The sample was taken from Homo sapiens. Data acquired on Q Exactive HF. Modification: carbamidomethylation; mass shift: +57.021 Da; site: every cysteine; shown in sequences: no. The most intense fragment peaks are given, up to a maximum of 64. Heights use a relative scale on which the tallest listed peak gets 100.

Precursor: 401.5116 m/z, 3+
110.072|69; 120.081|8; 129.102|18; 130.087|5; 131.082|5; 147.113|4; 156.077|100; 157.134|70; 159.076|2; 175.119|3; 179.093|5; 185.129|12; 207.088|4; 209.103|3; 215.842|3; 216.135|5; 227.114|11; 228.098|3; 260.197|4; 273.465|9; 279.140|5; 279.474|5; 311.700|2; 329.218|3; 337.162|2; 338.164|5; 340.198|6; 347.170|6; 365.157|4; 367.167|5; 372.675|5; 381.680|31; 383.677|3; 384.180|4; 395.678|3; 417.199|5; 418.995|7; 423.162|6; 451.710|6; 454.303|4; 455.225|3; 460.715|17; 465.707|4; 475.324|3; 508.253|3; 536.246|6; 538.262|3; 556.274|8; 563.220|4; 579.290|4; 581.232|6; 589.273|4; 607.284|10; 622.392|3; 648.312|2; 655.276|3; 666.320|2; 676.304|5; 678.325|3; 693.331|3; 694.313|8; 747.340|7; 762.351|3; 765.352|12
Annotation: nothing assigned
Proposed sequence: unassigned